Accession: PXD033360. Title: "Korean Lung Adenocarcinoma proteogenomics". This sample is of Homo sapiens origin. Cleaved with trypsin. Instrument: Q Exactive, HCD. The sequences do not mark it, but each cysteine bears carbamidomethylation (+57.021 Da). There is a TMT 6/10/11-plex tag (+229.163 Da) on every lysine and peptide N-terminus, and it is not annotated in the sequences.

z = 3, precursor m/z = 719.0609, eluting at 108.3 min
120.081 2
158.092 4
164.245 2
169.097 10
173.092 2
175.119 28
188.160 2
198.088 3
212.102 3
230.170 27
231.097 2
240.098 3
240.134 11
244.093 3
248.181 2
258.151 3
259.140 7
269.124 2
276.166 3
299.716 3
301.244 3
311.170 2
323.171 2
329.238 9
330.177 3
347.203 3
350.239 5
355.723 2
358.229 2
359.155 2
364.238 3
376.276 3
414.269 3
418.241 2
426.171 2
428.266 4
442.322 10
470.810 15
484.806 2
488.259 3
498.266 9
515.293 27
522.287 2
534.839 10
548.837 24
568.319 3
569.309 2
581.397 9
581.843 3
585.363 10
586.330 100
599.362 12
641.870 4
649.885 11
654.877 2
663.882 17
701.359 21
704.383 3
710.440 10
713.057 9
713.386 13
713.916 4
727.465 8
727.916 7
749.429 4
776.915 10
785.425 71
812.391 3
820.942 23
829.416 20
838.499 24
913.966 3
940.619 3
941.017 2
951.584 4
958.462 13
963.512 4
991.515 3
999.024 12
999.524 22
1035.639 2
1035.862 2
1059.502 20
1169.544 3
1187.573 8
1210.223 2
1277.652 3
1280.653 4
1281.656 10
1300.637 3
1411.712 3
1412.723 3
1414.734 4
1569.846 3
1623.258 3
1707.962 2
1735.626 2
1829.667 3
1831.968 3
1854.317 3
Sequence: VLREQLQTEQDAPAATR
Match probability: 99%
Modified residues: only the fixed ones
Monoisotopic mass: 2154.1596 Da
Precursor error: +0.6 ppm
Explained intensity: 76%
Bond coverage: 16 of 16
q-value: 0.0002
Protein: E3 ubiquitin-protein ligase RNF170 (RNF170, Q96K19)
Order not fixed by the main ion series: none
Peak assignments: 175.119 -> y1; 276.166 -> y2; 347.203 -> y3; 418.241 -> y4; 515.293 -> y5; 258.151 -> y5^2; 586.330 -> y6; 701.359 -> y7; 829.416 -> y8; 958.462 -> y9; 1059.502 -> y10; 1187.573 -> y11; 1300.637 -> y12; 913.966 -> y16^2; 329.238 -> b1; 442.322 -> b2; 299.716 -> b3^2; 727.465 -> b4; 364.238 -> b4^2; 428.266 -> b5^2; 484.806 -> b6^2; 548.837 -> b7^2; 599.362 -> b8^2; 663.882 -> b9^2; 727.916 -> b10^2; 1569.846 -> b11; 785.425 -> b11^2; 820.942 -> b12^2; 158.092 -> y1-NH3; 259.140 -> y2-NH3; 330.177 -> y3-NH3; 498.266 -> y5-NH3; 568.319 -> y6-H2O; 569.309 -> y6-NH3; 812.391 -> y8-NH3; 1169.544 -> y11-H2O; 581.397 -> b3-NH3; 710.440 -> b4-NH3; 355.723 -> b4-NH3^2; 838.499 -> b5-NH3; 951.584 -> b6-NH3; 654.877 -> b9-H2O^2; 776.915 -> b11-NH3^2; 301.244 -> a1; 713.057 -> precursor-H2O^3; 713.386 -> precursor-NH3^3; 169.097 -> internal AP; 173.092 -> internal AT; 231.097 -> internal TE; 240.134 -> internal APA; 244.093 -> internal QD; 311.170 -> internal APAA; 359.155 -> internal QTE; 230.170 -> whole tag